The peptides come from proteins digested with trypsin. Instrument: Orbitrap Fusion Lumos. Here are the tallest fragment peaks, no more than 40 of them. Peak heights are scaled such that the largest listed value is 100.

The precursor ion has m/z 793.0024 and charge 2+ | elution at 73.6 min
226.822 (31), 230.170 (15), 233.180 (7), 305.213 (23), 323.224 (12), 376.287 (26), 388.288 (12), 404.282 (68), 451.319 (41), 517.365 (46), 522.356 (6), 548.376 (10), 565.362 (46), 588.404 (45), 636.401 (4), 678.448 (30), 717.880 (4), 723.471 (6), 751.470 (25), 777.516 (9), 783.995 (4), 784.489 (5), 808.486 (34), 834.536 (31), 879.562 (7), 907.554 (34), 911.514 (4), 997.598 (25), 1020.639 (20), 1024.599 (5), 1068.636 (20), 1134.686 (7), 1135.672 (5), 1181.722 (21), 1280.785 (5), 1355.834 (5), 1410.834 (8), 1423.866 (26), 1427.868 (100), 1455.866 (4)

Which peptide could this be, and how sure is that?
- (+304.21)-VLAYGVINK(+304.21) | 0.99

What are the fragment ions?
305.213: cleaved tag
376.287: a1
404.282: b1
451.319: y1
517.365: b2
565.362: y2
588.404: b3
678.448: y3
723.471: a4
751.470: b4
777.516: y4
783.995: parent-H2O^2+
784.489: parent-NH3^2+
808.486: b5
834.536: y5
879.562: a6
907.554: b6
997.598: y6
1020.639: b7
1068.636: y7
1134.686: b8
1181.722: y8

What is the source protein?
VWFA domain-containing protein (Bd2368, Q6MKM0), residues 207 to 215.

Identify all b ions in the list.
b1, b2, b3, b4, b5, b6, b7 and b8.